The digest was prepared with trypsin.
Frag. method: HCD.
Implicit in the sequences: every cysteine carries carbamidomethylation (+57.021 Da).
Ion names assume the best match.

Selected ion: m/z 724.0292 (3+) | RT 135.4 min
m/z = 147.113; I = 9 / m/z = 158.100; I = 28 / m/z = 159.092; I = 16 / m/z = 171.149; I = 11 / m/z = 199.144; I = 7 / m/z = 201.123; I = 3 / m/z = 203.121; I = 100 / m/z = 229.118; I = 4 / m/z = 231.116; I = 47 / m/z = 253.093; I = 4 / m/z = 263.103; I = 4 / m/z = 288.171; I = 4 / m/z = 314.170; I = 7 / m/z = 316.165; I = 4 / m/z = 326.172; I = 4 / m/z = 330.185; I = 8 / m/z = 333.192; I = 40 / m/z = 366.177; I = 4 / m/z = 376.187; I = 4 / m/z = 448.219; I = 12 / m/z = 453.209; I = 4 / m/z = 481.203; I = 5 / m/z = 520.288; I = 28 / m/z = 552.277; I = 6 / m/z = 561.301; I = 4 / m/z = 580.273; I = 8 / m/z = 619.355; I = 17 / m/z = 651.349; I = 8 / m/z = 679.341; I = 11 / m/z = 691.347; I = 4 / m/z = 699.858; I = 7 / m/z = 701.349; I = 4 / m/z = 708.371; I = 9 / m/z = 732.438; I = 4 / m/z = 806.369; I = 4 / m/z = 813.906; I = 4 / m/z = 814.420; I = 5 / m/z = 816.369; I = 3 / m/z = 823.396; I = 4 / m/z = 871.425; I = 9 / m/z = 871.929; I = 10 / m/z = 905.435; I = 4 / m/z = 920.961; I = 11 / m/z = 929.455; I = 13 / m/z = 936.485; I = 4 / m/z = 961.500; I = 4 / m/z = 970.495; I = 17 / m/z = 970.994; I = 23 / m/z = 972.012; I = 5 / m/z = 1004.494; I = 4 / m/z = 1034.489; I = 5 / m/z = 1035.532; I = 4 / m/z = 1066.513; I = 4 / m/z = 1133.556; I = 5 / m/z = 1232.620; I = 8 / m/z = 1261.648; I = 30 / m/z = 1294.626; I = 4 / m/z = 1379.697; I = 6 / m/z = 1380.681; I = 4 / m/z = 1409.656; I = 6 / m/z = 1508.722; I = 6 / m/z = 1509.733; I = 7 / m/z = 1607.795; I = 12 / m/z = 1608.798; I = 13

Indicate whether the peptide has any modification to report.
None to report.

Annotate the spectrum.
147.11 y1
333.19 y2
448.22 y3
561.30 y4
708.37 y5
823.40 y6
936.49 y7
1261.65 y10
699.86 y11 2+
813.91 y13 2+
871.43 y14 2+
920.96 y15 2+
970.50 y16 2+
231.12 b2
330.19 b3
316.17 y2-NH3
691.35 y5-NH3
806.37 y6-NH3
1380.68 y11-H2O
1608.80 y13-H2O
203.12 a2
171.15 internal VV-CO
199.14 internal VV
201.12 internal DI-CO
229.12 internal DI
253.09 internal DH
263.10 internal DF
314.17 internal VVD
326.17 internal PEV
366.18 internal IDH
376.19 internal LDF
481.20 internal DIDH
701.35 internal PEVLDF
159.09 imm. W
871.93 y14 2+ M+1
970.99 y16 2+ M+1

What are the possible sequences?
MVVVDIDHPEVLDFIDWK
Estimated probability: 0.90

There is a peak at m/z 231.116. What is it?
m/z 231.116 is labelled b2, which refers to the first 2 residues (MV), charge 1+.

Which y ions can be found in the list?
y1, y2, y3, y4, y5, y6, y7, y10, y11, y13, y14, y15 and y16.